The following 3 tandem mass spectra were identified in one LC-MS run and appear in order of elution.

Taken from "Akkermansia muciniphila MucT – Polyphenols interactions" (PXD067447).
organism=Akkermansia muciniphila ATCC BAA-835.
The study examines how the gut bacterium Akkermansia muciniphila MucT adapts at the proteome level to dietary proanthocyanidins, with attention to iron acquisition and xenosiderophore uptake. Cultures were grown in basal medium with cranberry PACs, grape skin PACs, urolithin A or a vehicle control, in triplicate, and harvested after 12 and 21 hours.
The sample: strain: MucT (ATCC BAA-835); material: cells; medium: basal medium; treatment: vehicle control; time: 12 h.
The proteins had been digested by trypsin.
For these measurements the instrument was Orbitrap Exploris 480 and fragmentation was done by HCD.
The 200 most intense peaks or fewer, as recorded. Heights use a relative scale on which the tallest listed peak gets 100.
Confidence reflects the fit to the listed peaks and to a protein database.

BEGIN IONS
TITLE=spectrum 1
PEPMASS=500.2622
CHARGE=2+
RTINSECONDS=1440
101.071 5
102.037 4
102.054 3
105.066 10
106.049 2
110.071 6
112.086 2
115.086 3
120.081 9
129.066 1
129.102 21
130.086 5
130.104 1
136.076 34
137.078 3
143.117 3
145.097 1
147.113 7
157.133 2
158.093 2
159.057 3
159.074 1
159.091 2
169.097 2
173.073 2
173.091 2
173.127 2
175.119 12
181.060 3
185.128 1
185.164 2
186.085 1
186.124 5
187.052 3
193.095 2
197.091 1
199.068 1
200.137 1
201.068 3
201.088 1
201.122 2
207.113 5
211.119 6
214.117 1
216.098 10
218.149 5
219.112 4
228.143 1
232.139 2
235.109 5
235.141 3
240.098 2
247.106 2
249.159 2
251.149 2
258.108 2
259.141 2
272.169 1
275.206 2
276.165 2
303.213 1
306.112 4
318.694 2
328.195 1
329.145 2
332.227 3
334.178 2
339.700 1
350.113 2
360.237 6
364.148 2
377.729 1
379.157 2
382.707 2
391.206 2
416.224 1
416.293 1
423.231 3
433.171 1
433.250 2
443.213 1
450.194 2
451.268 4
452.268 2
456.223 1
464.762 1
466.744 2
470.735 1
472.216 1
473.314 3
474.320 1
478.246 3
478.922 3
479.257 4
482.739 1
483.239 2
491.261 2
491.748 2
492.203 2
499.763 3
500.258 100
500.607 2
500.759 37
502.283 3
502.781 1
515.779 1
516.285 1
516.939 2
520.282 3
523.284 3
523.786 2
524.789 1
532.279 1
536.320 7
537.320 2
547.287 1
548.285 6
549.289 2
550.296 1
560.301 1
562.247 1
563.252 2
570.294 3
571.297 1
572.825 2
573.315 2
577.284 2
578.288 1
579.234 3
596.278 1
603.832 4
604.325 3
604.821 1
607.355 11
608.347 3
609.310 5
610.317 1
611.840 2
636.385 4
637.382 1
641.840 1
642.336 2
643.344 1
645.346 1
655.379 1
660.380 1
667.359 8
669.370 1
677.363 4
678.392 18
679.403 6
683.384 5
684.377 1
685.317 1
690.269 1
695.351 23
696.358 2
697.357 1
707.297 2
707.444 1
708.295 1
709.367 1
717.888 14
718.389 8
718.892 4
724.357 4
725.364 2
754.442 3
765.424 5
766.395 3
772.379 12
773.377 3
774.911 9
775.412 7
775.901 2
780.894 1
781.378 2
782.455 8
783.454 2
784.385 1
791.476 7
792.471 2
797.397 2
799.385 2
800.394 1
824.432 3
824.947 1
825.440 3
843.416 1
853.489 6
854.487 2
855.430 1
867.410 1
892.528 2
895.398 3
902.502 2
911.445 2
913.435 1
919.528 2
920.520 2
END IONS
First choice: ARYWFTR
Confidence: 0.99
Annotation: 112.086 = R-NH3 immonium; 120.081 = F immonium; 136.076 = Y immonium; 137.078 = Y immonium iso1; 158.093 = y1-NH3; 159.091 = W immonium; 175.119 = y1; 211.119 = b2-NH3; 228.143 = b2; 259.141 = y2-NH3; 276.165 = y2; 391.206 = b3; 423.231 = y3; 456.223 = y6-NH3++; 491.261 = precursor-H2O++; 491.748 = precursor-NH3++; 500.258 = precursor++; 500.759 = precursor++ iso1; 549.289 = a4; 577.284 = b4; 578.288 = b4 iso1; 609.310 = y4; 610.317 = y4 iso1; 696.358 = a5; 697.357 = a5 iso1; 724.357 = b5; 725.364 = b5 iso1; 772.379 = y5; 773.377 = y5 iso1; 911.445 = y6-NH3

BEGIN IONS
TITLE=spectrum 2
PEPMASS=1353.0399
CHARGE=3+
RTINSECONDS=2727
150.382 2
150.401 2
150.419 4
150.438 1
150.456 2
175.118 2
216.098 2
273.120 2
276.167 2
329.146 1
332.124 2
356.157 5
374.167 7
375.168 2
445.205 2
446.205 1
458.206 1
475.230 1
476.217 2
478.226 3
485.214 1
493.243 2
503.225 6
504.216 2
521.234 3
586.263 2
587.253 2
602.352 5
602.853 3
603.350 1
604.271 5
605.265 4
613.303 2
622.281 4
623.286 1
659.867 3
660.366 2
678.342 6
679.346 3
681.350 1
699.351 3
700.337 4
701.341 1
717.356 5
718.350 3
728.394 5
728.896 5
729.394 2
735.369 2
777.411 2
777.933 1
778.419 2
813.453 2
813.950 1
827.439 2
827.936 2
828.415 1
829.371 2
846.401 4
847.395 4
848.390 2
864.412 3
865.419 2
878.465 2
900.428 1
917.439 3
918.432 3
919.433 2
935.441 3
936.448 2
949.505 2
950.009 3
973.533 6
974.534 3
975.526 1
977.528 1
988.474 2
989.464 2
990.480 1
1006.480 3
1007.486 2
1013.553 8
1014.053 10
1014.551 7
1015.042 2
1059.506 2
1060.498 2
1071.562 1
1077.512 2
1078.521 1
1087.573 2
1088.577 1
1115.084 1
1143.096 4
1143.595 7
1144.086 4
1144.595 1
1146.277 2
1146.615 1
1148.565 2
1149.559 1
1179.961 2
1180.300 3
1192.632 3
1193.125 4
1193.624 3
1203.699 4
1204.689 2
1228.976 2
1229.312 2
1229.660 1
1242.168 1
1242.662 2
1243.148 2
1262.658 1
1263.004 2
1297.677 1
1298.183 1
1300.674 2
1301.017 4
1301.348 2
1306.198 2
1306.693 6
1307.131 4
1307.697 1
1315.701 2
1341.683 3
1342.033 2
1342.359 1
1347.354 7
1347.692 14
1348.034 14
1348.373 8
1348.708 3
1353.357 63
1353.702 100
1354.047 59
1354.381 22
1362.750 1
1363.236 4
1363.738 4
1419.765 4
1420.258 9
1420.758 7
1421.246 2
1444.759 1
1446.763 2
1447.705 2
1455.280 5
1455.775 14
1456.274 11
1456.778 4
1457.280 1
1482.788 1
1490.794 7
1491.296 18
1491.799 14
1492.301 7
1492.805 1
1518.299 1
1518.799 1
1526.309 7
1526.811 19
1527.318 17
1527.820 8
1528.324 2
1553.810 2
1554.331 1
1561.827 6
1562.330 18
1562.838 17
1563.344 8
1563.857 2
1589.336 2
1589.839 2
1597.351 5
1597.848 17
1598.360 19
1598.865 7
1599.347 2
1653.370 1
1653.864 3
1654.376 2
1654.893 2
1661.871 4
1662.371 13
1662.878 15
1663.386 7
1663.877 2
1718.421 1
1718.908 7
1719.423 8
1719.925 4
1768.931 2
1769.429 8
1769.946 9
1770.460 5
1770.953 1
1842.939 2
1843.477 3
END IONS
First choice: SANTFTLEAAAAANIQVVGSDKGSQAVHDLIVAYQANRR
Confidence: 0.99
Annotation: 175.118 = y1; 216.098 = internal-NT; 273.120 = b3; 356.157 = b4-H2O; 374.167 = b4; 375.168 = b4 iso1; 493.243 = a5; 503.225 = b5-H2O; 504.216 = b5-NH3; 521.234 = b5; 602.352 = y10++; 602.853 = y10++ iso1; 603.350 = y10++ iso2; 604.271 = b6-H2O; 605.265 = b6-NH3; 622.281 = b6; 623.286 = b6 iso1; 659.867 = y11++; 660.366 = y11++ iso1; 717.356 = b7-H2O; 718.350 = b7-NH3; 728.394 = y12++; 728.896 = y12++ iso1; 729.394 = y12++ iso2; 735.369 = b7; 777.933 = y13++; 813.453 = y14++; 813.950 = y14++ iso1; 846.401 = b8-H2O; 864.412 = b8; 865.419 = b8 iso1; 878.465 = y7; 917.439 = b9-H2O; 918.432 = b9-NH3; 919.433 = b9-NH3 iso1; 935.441 = b9; 936.448 = b9 iso1; 949.505 = y17++; 950.009 = y17++ iso1; 977.528 = y8; 988.474 = b10-H2O; 989.464 = b10-NH3; 1006.480 = b10; 1007.486 = b10 iso1; 1013.553 = y18++; 1014.053 = y18++ iso1; 1014.551 = y18++ iso2; 1059.506 = b11-H2O; 1071.562 = b22-H2O++; 1077.512 = b11; 1078.521 = b11 iso1; 1143.096 = y21++; 1143.595 = b24-H2O++; 1148.565 = b12; 1149.559 = b12 iso1; 1192.632 = y22++; 1193.125 = y22++ iso1; 1193.624 = y22++ iso2; 1203.699 = y10; 1242.168 = y23++; 1242.662 = y23++ iso1; 1297.677 = y24-NH3++; 1298.183 = y24-NH3++ iso1; 1306.198 = y24++; 1306.693 = y24++ iso1; 1347.354 = precursor-NH3+++; 1347.692 = precursor-NH3+++ iso1; 1348.034 = precursor-NH3+++ iso2; 1348.373 = precursor-NH3+++ iso3; 1362.750 = y25++; 1419.765 = y26++; 1420.258 = y26++ iso1; 1420.758 = y26++ iso2; 1446.763 = y27-NH3++; 1455.280 = y27++; 1455.775 = y12; 1456.778 = y12 iso1; 1490.794 = y28++; 1491.296 = y28++ iso1; 1491.799 = y28++ iso2; 1492.301 = y28++ iso3; 1526.309 = y29++; 1526.811 = y29++ iso1; 1527.318 = y29++ iso2; 1527.820 = y29++ iso3; 1561.827 = y30++; 1562.330 = y30++ iso1; 1562.838 = y30++ iso2; 1563.344 = y30++ iso3; 1597.351 = y31++; 1597.848 = y31++ iso1; 1598.360 = y31++ iso2; 1598.865 = y31++ iso3; 1653.370 = y32-NH3++; 1653.864 = y32-NH3++ iso1; 1654.376 = y32-NH3++ iso2; 1661.871 = y32++; 1662.371 = y32++ iso1; 1662.878 = y32++ iso2; 1663.386 = y32++ iso3; 1718.421 = y33++; 1768.931 = y34++

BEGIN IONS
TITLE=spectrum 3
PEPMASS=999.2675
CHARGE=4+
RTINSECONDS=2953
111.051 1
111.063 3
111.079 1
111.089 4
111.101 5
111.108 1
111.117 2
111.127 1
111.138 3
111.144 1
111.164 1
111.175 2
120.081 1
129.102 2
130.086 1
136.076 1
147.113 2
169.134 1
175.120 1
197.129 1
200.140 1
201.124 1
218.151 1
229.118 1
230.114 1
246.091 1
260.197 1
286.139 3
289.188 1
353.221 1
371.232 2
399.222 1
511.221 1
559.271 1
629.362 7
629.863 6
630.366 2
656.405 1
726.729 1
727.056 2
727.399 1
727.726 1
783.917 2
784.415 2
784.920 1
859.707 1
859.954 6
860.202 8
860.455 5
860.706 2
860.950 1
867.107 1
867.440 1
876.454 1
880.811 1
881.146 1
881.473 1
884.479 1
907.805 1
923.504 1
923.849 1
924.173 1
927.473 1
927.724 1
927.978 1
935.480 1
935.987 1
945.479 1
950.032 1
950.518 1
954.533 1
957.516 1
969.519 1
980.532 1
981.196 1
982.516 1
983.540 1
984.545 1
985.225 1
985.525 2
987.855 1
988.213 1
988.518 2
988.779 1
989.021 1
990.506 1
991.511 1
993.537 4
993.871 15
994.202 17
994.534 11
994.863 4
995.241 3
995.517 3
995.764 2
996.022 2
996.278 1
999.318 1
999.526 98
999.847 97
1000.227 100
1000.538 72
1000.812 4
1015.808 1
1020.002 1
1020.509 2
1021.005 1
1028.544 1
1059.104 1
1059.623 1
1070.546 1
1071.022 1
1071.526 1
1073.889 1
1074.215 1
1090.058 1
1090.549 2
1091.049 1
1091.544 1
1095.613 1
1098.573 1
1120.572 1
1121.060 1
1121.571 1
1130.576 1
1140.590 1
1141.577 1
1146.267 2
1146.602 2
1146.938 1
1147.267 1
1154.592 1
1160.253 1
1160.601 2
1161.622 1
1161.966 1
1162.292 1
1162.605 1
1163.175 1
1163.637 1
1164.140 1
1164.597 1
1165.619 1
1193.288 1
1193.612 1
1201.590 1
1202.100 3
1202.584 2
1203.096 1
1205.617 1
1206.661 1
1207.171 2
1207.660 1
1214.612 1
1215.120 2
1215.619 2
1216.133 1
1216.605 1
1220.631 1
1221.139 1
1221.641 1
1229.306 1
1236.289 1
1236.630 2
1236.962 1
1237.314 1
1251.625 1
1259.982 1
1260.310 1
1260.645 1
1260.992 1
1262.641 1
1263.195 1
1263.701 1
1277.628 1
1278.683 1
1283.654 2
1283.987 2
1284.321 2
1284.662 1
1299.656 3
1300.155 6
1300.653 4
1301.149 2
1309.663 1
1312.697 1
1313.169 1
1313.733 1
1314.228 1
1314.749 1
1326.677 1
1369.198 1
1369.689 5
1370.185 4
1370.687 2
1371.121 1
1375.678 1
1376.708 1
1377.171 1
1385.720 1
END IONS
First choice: TQLTDPRAVYEALGWDVRQIDGHDIRAIESAVEAAK
Confidence: 0.90
Annotation: 129.102 = y1-H2O; 130.086 = y1-NH3; 136.076 = Y immonium; 147.113 = y1; 200.140 = y2-H2O; 201.124 = y2-NH3; 218.151 = y2; 230.114 = b2; 289.188 = y3; 559.271 = b5; 629.362 = y12++; 629.863 = y12++ iso1; 630.366 = y12++ iso2; 726.729 = y20+++; 783.917 = y15++; 784.415 = y15++ iso1; 784.920 = y15++ iso2; 988.518 = y10; 1205.617 = b21-H2O++; 1214.612 = b21++; 1215.120 = b21++ iso1; 1215.619 = b21++ iso2